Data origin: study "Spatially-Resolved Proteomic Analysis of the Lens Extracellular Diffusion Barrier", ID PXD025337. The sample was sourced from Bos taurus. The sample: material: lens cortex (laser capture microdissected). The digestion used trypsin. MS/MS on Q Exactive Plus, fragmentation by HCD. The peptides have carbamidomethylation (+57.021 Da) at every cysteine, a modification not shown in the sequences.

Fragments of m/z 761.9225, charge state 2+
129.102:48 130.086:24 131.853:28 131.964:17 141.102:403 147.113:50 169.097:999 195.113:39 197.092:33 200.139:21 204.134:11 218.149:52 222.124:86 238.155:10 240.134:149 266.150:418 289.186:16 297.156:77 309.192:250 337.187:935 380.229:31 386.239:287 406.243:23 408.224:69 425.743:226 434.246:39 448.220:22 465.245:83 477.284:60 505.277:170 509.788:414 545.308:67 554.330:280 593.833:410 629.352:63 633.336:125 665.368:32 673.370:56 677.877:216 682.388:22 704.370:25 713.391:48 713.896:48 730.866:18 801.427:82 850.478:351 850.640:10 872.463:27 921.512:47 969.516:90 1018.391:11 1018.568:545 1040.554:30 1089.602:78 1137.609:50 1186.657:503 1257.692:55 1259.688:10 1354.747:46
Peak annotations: 129.102 (y1-H2O+); 130.086 (y1-NH3+); 141.102 (a2+); 147.113 (y1+); 169.097 (b2+); 200.139 (y2-H2O+); 218.149 (y2+); 238.155 (a3+); 240.134 (APA internal); 266.150 (b3+); 289.186 (y3+); 297.156 (PAQ internal); 309.192 (a4+); 337.187 (b4+); 386.239 (y4+); 408.224 (PAPAA internal); 425.743 (y9++); 465.245 (PAPAQ internal); 477.284 (a6+); 505.277 (b6+); 509.788 (y11++); 545.308 (y12++); 554.330 (y6+); 593.833 (y13++); 629.352 (y14++); 665.368 (y7-NH3+); 673.370 (b8+); 677.877 (y15++); 682.388 (y7+); 713.391 (y16++); 713.896 (y16++ isotope); 850.478 (y9+); 921.512 (y10+); 969.516 (b11+); 1018.568 (y11+); 1089.602 (y12+); 1137.609 (b13+); 1186.657 (y13+); 1257.692 (y14+); 1354.747 (y15+)
Proposed peptide: PAPAPAPAPAQPAPAAK (prob. 0.99)
Modified residues: none; Calculated monoisotopic mass: 1521.8304 Da; Precursor mass error: +0.1 ppm; Explained intensity: 92%; Bond coverage: 14 of 16; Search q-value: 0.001; Neutral mass: 1521.830 Da; Peptide ends: one end was not made by the enzyme; Order not fixed by the main ion series: P9-A10, P12-A13